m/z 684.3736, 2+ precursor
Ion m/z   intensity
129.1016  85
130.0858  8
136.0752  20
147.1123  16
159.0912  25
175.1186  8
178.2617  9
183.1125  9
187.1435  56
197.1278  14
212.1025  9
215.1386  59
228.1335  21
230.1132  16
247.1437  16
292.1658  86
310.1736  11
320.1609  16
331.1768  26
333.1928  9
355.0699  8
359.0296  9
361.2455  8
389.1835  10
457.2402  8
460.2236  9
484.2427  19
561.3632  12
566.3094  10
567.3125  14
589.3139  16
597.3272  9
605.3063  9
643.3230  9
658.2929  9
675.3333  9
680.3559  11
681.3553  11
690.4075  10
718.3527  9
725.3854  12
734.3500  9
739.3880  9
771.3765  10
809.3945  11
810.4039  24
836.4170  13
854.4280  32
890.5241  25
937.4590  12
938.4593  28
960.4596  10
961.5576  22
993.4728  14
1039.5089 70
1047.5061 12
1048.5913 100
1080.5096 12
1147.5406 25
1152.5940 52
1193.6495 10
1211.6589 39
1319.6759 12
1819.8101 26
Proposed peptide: (cam)-VYSASLESLLTK
Reliability: moderate
Measured neutral mass: 1366.733 Da
Assigned peaks: y10 (1048.5913); a2 (292.1658); a1 (129.1016); y11 (1211.6589); y8 (890.5241); y9 (961.5576); Y immonium (136.0752); b2 (320.1609); y1 (147.1123); y5 (561.3632); y11-H2O (1193.6495); b3-H2O (389.1835); y6 (690.4075); y11-H2O^2+ (597.3272); b4-H2O (460.2236); y3 (361.2455); y1-NH3 (130.0858)

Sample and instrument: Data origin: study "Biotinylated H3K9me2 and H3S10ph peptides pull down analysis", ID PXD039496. The sample was taken from Mus musculus. Sample conditions: strain: EGFP-SSC cell line; material: spermatogonial stem cell lysate; time: 48 h differentiation co-culture; extract: biotin-streptavidin peptide pull-down, on-bead digest. The proteins underwent trypsin digestion. Tandem mass spectra were obtained on Orbitrap Fusion Lumos. Note that fragments of known charge are reported as if singly charged.